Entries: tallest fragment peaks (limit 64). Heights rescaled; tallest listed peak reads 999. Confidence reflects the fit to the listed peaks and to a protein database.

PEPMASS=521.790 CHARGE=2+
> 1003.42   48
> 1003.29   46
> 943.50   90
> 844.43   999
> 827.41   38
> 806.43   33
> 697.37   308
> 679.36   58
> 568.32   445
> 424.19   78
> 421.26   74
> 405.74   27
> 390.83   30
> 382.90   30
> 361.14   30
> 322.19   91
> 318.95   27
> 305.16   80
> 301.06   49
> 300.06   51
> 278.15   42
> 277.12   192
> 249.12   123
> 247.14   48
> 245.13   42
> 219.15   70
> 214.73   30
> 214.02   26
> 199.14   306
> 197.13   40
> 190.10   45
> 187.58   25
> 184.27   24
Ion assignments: {"y2": 322.19, "y3": 421.26, "y4": 568.32, "y5": 697.37, "y6": 844.43, "y7": 943.50, "b2": 199.14, "y2-17": 305.16, "y5-18": 679.36, "y6-17": 827.41, "internal VF-28": 219.15, "internal VF": 247.14, "internal FE-28": 249.12, "internal FE": 277.12, "internal FEF": 424.19}
Peptide call: VVFEFVFR
Posterior probability: 0.99
Theoretical neutral mass: 1041.5648 Da
Source protein: Alpha-amylase family protein (CT0977, Q8KDR8)
Protein's organism: Chlorobaculum tepidum
Order not shown by the fragments: F7-R8

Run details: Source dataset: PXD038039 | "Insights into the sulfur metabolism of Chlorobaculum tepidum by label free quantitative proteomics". This one is from Chlorobaculum tepidum TLS. Sample conditions: material: whole cell lysate; time: 40 hours post incubation. Proteolysis: trypsin. Which fragmentation method? HCD.